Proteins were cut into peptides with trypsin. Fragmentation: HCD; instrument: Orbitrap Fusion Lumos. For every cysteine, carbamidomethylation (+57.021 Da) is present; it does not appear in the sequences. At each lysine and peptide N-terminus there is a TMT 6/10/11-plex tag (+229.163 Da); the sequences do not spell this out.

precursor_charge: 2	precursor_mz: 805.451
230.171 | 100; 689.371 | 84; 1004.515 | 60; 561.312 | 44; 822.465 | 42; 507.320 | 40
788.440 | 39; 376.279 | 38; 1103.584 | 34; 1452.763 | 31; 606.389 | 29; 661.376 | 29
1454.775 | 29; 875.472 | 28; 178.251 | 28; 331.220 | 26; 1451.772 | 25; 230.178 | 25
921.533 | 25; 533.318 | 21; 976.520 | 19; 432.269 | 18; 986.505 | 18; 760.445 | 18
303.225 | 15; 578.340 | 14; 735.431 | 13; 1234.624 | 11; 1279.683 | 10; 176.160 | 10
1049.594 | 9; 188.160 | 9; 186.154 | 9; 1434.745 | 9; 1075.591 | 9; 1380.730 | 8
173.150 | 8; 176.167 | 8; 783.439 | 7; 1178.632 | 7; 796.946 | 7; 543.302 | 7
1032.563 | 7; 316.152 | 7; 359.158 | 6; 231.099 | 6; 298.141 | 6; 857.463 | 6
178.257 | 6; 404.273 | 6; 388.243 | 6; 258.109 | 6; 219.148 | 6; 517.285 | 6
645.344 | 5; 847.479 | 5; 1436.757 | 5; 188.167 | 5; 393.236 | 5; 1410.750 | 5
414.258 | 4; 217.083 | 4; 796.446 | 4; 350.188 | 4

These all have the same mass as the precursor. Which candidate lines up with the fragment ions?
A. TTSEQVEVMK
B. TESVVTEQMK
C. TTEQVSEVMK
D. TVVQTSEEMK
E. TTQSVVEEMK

Option C: TTEQVSEVMK. b and y ions matched to peaks: 12 for A, 6 for B, 18 for C, 6 for D and 8 for E.

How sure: near certain, 99%
Matched peaks: [(217.083, "internal SE"), (230.171, "tag ion"), (231.099, "internal TE"), (258.109, "internal EQ"), (298.141, "internal VSE-H2O"), (303.225, "a1"), (316.152, "internal VSE"), (331.220, "b1"), (359.158, "internal TEQ"), (376.279, "y1"), (404.273, "a2"), (414.258, "b2-H2O"), (432.269, "b2"), (507.320, "y2"), (533.318, "a3"), (543.302, "b3-H2O"), (561.312, "b3"), (606.389, "y3"), (661.376, "a4"), (689.371, "b4"), (735.431, "y4"), (760.445, "a5"), (788.440, "b5"), (796.446, "prec-H2O²⁺"), (796.946, "prec-NH3²⁺"), (822.465, "y5"), (847.479, "a6"), (857.463, "b6-H2O"), (875.472, "b6"), (921.533, "y6"), (976.520, "a7"), (986.505, "b7-H2O"), (1004.515, "b7"), (1032.563, "y7-NH3"), (1049.594, "y7"), (1075.591, "a8"), (1103.584, "b8"), (1178.632, "y8"), (1234.624, "b9"), (1279.683, "y9")]